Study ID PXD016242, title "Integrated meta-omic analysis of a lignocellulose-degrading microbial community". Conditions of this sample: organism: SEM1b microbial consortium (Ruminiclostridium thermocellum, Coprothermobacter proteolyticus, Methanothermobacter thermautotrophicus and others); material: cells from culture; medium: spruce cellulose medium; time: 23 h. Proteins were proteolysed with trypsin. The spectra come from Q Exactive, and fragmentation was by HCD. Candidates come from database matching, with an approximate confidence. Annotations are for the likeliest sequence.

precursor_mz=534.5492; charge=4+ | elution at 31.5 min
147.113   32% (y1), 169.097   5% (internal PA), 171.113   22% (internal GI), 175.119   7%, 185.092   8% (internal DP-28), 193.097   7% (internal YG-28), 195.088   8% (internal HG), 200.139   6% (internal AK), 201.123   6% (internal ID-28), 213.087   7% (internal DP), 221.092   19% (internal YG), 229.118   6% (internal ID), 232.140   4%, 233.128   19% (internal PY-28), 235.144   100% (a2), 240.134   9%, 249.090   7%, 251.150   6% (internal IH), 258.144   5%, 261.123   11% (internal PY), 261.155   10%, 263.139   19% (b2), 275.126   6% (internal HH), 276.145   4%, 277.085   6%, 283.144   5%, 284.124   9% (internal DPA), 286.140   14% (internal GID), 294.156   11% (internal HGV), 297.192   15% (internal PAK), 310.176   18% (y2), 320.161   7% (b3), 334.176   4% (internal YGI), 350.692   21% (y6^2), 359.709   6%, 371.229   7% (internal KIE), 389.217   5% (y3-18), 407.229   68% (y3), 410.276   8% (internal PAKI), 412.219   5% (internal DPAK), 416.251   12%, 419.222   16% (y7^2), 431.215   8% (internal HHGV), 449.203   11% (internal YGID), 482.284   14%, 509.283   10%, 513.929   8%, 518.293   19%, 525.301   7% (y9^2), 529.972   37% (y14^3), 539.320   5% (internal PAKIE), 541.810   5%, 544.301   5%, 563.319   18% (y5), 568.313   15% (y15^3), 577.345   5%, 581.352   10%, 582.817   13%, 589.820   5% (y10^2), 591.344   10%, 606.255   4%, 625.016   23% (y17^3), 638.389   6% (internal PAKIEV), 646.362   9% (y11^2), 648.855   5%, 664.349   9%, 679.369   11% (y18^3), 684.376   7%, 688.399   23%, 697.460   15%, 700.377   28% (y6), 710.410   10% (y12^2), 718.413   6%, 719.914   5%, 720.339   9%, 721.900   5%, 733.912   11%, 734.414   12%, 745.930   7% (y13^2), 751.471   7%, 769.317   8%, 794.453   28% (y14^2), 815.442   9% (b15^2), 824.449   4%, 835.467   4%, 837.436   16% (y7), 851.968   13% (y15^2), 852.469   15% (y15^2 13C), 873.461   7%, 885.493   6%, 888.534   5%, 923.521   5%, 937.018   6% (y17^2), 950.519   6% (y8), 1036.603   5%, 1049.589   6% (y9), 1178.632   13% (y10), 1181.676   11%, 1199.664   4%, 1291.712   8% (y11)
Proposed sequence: VYGIDPAKIEVIHHGVPYK (prob. 0.99)
PTMs: none | Error: +4.8 ppm | Intensity explained: 70% | Cleavages seen: 18 of 18 | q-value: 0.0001 | From protein: Glycosyl transferase group 1 (Cthe_3114, A3DK30) | Location: 156-174 | Precursor neutral mass: 2134.168 Da | Stretches of unproven order: none